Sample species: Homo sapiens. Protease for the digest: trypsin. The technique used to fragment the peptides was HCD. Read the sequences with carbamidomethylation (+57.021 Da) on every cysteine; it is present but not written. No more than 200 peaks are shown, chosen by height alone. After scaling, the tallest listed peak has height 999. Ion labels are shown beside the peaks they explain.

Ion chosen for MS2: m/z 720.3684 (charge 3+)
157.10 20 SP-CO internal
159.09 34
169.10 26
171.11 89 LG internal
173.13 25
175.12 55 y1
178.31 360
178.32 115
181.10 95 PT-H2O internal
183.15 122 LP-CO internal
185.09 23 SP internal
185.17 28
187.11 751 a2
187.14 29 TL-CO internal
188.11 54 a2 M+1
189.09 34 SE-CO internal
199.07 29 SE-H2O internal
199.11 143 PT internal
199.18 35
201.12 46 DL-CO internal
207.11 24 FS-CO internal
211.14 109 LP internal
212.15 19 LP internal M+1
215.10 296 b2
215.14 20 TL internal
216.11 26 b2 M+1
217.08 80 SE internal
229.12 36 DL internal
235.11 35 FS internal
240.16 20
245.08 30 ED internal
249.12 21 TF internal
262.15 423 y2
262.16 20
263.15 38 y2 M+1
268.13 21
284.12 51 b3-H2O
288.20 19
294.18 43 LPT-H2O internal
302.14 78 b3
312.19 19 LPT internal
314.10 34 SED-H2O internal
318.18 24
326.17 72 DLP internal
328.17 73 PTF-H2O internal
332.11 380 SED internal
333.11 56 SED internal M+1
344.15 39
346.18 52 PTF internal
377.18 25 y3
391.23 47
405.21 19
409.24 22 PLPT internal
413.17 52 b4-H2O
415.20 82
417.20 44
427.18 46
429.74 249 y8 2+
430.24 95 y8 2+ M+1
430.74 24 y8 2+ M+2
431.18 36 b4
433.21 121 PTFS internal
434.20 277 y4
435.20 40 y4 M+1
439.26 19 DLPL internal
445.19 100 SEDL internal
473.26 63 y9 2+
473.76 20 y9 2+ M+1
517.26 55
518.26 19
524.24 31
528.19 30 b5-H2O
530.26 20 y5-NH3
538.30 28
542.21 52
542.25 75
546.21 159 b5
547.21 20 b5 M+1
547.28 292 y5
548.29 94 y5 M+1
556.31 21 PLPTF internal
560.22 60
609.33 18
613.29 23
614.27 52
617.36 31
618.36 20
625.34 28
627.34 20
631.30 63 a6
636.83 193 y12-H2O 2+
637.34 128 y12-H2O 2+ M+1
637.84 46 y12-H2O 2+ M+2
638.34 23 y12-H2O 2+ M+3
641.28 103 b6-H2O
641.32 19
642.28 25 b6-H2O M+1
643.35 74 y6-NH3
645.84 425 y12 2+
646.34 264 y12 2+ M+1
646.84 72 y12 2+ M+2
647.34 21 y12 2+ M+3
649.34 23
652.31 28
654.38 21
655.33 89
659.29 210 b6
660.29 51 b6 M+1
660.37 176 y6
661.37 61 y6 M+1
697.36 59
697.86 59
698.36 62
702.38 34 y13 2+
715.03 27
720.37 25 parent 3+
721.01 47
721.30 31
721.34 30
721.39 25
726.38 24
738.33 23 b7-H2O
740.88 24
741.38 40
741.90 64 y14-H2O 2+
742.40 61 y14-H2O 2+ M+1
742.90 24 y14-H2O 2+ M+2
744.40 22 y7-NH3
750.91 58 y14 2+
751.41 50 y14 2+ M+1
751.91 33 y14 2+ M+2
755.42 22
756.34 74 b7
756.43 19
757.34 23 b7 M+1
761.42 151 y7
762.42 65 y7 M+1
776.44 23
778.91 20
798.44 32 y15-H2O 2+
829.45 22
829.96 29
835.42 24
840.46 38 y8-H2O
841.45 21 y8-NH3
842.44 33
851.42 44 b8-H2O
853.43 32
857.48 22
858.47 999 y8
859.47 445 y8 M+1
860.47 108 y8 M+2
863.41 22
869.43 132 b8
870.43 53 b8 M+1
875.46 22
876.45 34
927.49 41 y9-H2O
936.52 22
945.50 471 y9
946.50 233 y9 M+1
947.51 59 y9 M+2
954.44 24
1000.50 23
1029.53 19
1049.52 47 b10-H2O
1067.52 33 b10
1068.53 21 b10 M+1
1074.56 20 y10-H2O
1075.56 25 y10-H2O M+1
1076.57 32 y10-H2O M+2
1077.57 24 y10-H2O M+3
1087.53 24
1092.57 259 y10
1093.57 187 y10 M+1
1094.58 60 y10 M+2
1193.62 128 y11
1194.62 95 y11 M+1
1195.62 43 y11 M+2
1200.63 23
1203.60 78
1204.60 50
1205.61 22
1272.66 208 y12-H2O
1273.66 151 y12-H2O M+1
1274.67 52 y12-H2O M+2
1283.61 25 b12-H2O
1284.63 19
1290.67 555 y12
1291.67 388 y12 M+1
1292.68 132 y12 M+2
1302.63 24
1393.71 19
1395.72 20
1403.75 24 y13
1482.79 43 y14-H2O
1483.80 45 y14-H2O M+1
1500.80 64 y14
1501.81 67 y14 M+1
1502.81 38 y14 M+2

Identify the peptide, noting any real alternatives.
N[Deamidated]VSEDLPLPTFSPTLLGDSR (confident)